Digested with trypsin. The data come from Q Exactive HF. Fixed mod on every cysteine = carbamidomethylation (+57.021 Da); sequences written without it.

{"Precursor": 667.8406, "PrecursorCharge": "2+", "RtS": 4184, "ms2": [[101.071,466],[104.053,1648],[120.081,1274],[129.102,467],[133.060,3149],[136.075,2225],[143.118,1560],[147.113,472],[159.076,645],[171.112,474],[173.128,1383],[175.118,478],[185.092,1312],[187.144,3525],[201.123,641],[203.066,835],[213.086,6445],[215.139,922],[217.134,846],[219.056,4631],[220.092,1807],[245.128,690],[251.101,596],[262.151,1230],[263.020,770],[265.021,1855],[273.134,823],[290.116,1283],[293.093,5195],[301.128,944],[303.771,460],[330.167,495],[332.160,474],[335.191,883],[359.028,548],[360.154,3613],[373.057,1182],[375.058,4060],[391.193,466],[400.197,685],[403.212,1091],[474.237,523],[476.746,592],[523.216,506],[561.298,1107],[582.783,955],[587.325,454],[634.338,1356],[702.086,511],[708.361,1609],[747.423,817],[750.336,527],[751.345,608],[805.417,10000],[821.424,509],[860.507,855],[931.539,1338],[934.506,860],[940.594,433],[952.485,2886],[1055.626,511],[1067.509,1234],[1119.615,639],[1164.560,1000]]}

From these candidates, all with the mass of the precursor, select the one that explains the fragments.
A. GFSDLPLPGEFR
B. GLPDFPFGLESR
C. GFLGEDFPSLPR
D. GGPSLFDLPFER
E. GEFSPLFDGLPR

Answer: B

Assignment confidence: 0.99
Annotation:
F immonium 120.081
a2 143.118
b2 171.112
y1 175.118
y2 262.151
internal-LES 330.167
internal-PDF 360.154
y3 391.193
y7^2 403.212
y8^2 476.746
y5 561.298
y10^2 582.783
y6 708.361
y7 805.417
y8 952.485
y9 1067.509
y10 1164.560